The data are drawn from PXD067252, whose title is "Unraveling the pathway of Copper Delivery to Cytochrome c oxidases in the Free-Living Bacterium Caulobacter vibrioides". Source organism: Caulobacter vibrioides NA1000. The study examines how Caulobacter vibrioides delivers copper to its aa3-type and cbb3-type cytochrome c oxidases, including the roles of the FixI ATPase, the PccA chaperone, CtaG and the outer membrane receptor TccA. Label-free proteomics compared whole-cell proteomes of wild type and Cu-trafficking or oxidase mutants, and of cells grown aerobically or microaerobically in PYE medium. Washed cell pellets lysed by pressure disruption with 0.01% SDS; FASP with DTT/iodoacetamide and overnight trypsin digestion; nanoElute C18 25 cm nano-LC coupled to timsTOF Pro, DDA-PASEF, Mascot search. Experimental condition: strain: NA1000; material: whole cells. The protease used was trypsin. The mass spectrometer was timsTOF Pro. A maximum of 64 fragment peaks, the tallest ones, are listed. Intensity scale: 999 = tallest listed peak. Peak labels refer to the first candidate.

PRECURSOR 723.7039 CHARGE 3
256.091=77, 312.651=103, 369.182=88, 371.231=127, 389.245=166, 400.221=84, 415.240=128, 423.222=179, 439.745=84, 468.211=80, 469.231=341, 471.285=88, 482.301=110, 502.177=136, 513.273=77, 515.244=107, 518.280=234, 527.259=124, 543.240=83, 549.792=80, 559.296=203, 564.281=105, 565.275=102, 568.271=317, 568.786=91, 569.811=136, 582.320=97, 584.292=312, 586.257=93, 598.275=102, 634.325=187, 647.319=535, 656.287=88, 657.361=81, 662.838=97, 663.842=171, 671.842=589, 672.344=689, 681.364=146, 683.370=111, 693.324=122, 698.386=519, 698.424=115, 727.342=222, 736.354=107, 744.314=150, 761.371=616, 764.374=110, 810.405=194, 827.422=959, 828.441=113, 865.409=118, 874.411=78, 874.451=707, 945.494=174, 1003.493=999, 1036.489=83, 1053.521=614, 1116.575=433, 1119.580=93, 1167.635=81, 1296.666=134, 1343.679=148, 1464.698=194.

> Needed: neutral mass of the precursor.
2168.090 Da, where the mass equals 3 times (m/z − 1.00728).

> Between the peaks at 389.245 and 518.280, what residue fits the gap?
The peaks are 129.035 apart, matching glutamate (E) with residue mass 129.043.

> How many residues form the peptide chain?
A total of 19 residues.

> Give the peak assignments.
371.231	y(3)-H2O
389.245	y(3)
469.231	internal IEPE
502.177	internal NEEE
518.280	y(4)
527.259	b(10)²⁺
549.792	y(9)-H2O²⁺
568.271	b(6)-NH3
647.319	y(5)
662.838	y(11)-H2O²⁺
671.842	y(11)²⁺
672.344	y(11)²⁺ isotope
681.364	b(7)-NH3
698.386	b(7)
736.354	y(12)²⁺
761.371	y(6)
810.405	b(8)-NH3
827.422	b(8)
874.451	y(7)
1003.493	y(8)
1036.489	b(10)-NH3
1053.521	b(10)
1116.575	y(9)

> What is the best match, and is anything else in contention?
- GKVEGNIEPEIELNEEEIK (0.99)

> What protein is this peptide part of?
TonB-dependent outer membrane receptor (CCNA_02106, A0A0H3C874), residues 62 to 80.